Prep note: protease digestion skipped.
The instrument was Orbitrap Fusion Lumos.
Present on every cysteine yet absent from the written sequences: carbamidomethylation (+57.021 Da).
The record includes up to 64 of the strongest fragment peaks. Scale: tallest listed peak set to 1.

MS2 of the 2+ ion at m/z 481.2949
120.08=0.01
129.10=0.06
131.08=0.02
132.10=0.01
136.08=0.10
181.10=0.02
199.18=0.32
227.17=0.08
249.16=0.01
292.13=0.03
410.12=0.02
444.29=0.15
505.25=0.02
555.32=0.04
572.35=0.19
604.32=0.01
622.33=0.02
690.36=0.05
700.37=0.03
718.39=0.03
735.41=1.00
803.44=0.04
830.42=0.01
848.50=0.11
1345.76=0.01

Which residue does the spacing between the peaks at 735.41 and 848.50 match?
Gap: 113.09 | Match: leucine or isoleucine (L/I) | Residue mass: 113.08

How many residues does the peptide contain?
Its length is 8 residues.

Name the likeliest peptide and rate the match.
LIYQGRVL (near certain)

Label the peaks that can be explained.
132.10 y1; 444.29 y4; 572.35 y5; 735.41 y6; 848.50 y7; 227.17 b2; 555.32 y5-NH3; 718.39 y6-NH3; 199.18 a2; 292.13 int. YQ; 505.25 int. YQGR; 136.08 imm(Y)

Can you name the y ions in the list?
y1, y4, y5, y6 and y7.

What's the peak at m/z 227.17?
The ion b2 gives the peak at m/z 227.17; it corresponds to the first 2 residues (LI), charge 1+.

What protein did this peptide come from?
Large proline-rich protein BAG6 (BAG6, P46379, Homo sapiens), residues 59 to 66.

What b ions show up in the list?
b2.